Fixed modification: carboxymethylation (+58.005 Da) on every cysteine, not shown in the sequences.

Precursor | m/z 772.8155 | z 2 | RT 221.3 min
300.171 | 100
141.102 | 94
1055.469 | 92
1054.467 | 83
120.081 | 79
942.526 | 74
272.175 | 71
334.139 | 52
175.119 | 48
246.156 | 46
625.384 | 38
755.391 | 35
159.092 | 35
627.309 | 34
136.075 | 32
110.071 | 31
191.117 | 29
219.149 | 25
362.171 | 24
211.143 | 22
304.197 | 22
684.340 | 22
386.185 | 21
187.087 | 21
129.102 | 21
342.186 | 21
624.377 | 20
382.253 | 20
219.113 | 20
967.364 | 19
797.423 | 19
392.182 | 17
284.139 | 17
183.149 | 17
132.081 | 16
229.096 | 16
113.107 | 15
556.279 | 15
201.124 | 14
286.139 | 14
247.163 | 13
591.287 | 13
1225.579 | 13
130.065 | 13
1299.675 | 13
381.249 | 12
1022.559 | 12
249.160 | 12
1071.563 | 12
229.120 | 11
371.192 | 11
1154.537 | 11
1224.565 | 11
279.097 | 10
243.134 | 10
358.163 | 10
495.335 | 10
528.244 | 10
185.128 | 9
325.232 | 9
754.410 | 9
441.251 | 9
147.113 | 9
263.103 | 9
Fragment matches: y3 +HMV = 386.185, y8 = 967.364, b2 +AF = 219.113, b3 +D = 334.139, a2 = 191.117, imm H = 110.071, imm F = 120.081
First choice: AFDMLSECGFHMV
Probability: 0.50
Other candidates: none in contention

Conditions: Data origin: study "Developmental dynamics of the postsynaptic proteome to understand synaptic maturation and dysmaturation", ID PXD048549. Species listed for the study: Callithrix jacchus and Mus musculus. Recorded for this sample: health: normal; time: adult; extract: postsynaptic density fraction. Digestion enzyme: trypsin. Fragmentation: HCD; instrument: Q Exactive HF-X.